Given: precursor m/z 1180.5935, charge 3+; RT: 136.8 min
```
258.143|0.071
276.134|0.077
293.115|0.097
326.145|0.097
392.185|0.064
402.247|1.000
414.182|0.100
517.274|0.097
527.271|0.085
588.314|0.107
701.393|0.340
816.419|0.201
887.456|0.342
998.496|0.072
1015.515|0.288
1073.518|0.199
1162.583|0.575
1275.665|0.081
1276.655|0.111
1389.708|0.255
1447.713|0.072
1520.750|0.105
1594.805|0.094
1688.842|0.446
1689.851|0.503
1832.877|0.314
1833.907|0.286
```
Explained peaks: 402.247 y4, 517.274 y5, 588.314 y6, 701.393 y7, 816.419 y8, 887.456 y9, 1015.515 y10, 1162.583 y11, 1275.665 y12, 1389.708 y13, 1520.750 y14, 1688.842 y16, 1832.877 y18, 392.185 b3, 1073.518 b9, 1447.713 b13, 998.496 y10-NH3, 1689.851 b15-H2O, 1833.907 b17-H2O, 258.143 internal EK, 276.134 internal FQ, 293.115 internal YE, 326.145 internal PNN, 414.182 internal PAMN
Proposed sequence: DLYEKPNNVFVAGFIGSPAMNLFQADLADGGIR 99%
Chemical formula: C160H243N41O48S
Share of listed intensity explained: 95%
Bonds covered: 16 of 32
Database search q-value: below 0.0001
Precursor neutral mass: 3538.759 Da

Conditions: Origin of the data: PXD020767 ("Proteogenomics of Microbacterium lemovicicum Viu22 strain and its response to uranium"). Sample species: Microbacterium sp. LEw-1055. The sample: strain: Viu22. Enzyme: trypsin. Spectra were acquired on Q Exactive HF.